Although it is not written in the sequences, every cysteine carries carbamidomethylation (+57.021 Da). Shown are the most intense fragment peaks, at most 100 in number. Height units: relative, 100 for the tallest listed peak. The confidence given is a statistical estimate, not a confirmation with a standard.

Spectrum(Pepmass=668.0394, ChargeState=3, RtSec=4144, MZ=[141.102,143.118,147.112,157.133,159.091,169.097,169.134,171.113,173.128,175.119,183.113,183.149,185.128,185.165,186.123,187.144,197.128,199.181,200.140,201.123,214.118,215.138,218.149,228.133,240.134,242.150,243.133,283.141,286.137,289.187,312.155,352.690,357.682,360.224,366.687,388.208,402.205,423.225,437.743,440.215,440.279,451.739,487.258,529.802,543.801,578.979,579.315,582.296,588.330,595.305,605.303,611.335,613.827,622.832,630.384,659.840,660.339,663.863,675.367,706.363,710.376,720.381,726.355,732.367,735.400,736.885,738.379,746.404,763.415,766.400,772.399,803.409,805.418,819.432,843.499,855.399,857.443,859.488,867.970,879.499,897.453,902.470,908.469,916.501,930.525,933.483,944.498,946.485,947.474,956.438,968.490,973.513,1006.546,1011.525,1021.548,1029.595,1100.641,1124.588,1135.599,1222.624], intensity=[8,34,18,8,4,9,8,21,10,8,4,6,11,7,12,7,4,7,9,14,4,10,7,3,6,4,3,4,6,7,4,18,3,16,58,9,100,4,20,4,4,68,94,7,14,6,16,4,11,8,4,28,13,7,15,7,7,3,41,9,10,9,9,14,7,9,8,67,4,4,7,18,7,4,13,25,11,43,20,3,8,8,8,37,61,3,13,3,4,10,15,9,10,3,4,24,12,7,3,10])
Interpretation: AVPPIDATHAVAIASVEAAAK (99%)
Formula: C89H148N24O28
Calculated monoisotopic mass: 2001.0895 Da
Share of listed intensity explained: 49%
Backbone bonds with an ion: 13 of 20
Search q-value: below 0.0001
Precursor neutral mass: 2001.096 Da
Peak annotations: 143.118 is a2 | 147.112 is y1 | 157.133 is int AI-CO | 169.134 is int VP-CO | 171.113 is b2 | 185.128 is int AI | 197.128 is int VP | 200.140 is y2-H2O | 201.123 is y2-NH3 | 214.118 is int AAA | 218.149 is y2 | 242.150 is int AVA | 289.187 is y3 | 360.224 is y4 | 423.225 is int PPID | 451.739 is b9++ | 487.258 is b10++ | 588.330 is y6 | 595.305 is int PPIDAT | 611.335 is y19+++ | 675.367 is y7 | 746.404 is y8 | 859.488 is y9 | 867.970 is y18++ | 902.470 is b9 | 916.501 is y19++ | 930.525 is y10 | 973.513 is b10 | 1029.595 is y11

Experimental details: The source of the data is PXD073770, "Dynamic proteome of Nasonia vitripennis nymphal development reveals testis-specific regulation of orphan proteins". The sample under study is from Nasonia vitripennis. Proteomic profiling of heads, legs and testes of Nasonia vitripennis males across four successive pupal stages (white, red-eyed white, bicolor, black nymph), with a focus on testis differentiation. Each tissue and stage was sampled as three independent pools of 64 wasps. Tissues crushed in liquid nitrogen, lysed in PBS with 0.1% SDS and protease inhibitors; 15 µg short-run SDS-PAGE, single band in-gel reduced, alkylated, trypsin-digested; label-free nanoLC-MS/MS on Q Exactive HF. Digestion enzyme: trypsin. Measured on Q Exactive HF.